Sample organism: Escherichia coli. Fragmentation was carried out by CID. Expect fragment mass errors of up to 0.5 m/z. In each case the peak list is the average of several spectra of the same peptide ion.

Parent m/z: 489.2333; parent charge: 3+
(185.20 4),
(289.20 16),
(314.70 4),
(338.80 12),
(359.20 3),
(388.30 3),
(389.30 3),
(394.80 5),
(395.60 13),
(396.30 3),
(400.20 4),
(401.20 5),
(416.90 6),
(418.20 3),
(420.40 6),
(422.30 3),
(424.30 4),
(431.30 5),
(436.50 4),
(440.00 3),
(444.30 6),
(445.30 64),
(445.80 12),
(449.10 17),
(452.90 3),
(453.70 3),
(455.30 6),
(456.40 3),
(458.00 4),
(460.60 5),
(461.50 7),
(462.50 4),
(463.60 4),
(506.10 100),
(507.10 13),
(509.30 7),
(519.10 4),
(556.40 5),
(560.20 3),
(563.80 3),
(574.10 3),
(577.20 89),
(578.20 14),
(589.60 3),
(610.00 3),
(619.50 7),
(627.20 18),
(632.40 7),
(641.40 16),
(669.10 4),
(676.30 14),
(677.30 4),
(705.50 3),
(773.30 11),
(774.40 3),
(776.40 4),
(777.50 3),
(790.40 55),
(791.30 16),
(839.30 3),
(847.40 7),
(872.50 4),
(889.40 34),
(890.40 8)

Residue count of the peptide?
13 residues long.

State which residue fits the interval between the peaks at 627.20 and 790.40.
The gap amounts to 163.20; the matching residue is tyrosine (Y) at residue mass 163.06.

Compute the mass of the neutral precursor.
First m/z − 1.00728, then × 3: 1464.678 Da.

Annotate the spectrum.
{"b_2": 185.20, "y_2": 289.20, "y_6++": 338.80, "b_7++": 395.60, "b_8++": 445.30, "y_3": 449.10, "y_4": 506.10, "y_4 M+1": 507.10, "y_5": 577.20, "y_5 M+1": 578.20, "b_6": 627.20, "y_11++": 641.40, "y_6": 676.30, "y_6 M+1": 677.30, "b_7-NH3": 773.30, "b_7-NH3 M+1": 774.40, "b_7": 790.40, "b_7 M+1": 791.30, "y_7": 839.30, "b_8": 889.40, "b_8 M+1": 890.40}

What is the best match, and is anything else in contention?
AIENQAYVAGC[Carbamidomethyl]NR
Probability correct: 99%

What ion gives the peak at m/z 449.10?
The m/z 449.10 peak is y_3, meaning the last 3 residues (CNR), charge 1+.